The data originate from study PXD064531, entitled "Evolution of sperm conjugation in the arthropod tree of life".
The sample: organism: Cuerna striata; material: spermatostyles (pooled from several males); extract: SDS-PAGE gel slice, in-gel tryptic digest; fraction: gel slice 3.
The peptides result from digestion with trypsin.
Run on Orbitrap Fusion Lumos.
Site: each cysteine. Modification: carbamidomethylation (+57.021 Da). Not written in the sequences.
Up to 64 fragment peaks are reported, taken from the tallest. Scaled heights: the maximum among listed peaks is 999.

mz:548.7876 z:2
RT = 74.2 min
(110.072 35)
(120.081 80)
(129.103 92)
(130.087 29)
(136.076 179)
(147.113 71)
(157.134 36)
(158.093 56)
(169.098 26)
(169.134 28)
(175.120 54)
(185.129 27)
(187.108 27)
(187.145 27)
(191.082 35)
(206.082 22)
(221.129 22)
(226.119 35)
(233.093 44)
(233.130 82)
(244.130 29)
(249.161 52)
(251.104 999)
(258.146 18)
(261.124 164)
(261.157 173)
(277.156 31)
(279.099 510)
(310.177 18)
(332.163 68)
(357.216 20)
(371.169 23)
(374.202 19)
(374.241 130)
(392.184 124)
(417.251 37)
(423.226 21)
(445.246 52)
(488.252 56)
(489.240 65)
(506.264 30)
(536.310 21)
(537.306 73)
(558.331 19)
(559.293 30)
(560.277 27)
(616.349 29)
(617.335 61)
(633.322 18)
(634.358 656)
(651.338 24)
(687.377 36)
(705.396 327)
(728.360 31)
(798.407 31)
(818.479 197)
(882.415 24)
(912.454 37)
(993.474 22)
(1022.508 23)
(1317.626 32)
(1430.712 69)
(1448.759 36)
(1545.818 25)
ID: DYLAPYLNK - almost certain
Chemical formula: C52H77N11O15 | Mass error: +0.5 ppm | Cleavages seen: 7 of 8 | Protein match: Lipocalin/cytosolic fatty-acid binding domain-containing protein (g.17506, A0A1B6FG54) | Position in protein: 28-36 | Neutral mass: 1095.561 Da
Fragment annotation:
(110.072 35) = ?
(120.081 80) = ?
(129.103 92) = y1-H2O
(130.087 29) = y1-NH3
(136.076 179) = Imm-Y
(147.113 71) = y1
(157.134 36) = int LA-CO
(158.093 56) = ?
(169.098 26) = int AP
(169.134 28) = ?
(175.120 54) = ?
(185.129 27) = int LA
(187.108 27) = ?
(187.145 27) = ?
(191.082 35) = ?
(206.082 22) = ?
(221.129 22) = ?
(226.119 35) = ?
(233.093 44) = ?
(233.130 82) = int PY-CO
(244.130 29) = y2-NH3
(249.161 52) = int YL-CO
(251.104 999) = a2
(258.146 18) = ?
(261.124 164) = int PY
(261.157 173) = y2
(277.156 31) = int YL
(279.099 510) = b2
(310.177 18) = ?
(332.163 68) = int APY
(357.216 20) = y3-NH3
(371.169 23) = ?
(374.202 19) = ?
(374.241 130) = y3
(392.184 124) = b3
(417.251 37) = ?
(423.226 21) = ?
(445.246 52) = int YLAP
(488.252 56) = int PYLN
(489.240 65) = ?
(506.264 30) = ?
(536.310 21) = ?
(537.306 73) = y4
(558.331 19) = ?
(559.293 30) = ?
(560.277 27) = b5
(616.349 29) = ?
(617.335 61) = y5-NH3
(633.322 18) = ?
(634.358 656) = y5
(651.338 24) = ?
(687.377 36) = ?
(705.396 327) = y6
(728.360 31) = ?
(798.407 31) = ?
(818.479 197) = y7
(882.415 24) = ?
(912.454 37) = ?
(993.474 22) = ?
(1022.508 23) = ?
(1317.626 32) = ?
(1430.712 69) = ?
(1448.759 36) = ?
(1545.818 25) = ?